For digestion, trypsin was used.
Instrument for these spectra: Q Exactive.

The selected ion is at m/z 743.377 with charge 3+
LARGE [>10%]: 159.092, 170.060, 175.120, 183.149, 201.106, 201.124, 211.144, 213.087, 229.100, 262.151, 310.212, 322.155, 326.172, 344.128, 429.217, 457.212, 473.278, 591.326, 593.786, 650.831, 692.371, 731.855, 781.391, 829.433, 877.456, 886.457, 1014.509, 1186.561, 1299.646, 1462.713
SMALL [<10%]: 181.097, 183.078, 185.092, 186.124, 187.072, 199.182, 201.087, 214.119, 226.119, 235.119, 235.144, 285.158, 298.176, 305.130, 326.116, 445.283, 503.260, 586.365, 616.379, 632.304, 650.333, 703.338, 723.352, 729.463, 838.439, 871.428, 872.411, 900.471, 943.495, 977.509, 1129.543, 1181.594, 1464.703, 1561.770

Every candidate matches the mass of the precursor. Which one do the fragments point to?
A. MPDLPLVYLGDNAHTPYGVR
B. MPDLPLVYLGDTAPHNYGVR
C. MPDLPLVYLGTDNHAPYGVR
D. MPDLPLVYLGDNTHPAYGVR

The peptide is MPDLPLVYLGDNAHTPYGVR (A).

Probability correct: 99%
Peak identities: y1 175.120 | LP-CO internal 183.149 | PD-CO internal 185.092 | a2 201.106 | LP internal 211.144 | PD internal 213.087 | b2 229.100 | PLV internal 310.212 | b3-H2O 326.116 | PDL internal 326.172 | b3 344.128 | a4 429.217 | b4 457.212 | PLVY internal 473.278 | PLVYL internal 586.365 | y5 591.326 | y11 2+ 593.786 | y12 2+ 650.333 | y12 2+ isotope 650.831 | y6 692.371 | y13-NH3 2+ 723.352 | y13 2+ 731.855 | y14 2+ 781.391 | y7 829.433 | y16-H2O 2+ 877.456 | y16 2+ 886.457 | y8 900.471 | y9 1014.509 | y10 1129.543 | y11 1186.561 | y12 1299.646 | y13 1462.713 | y14 1561.770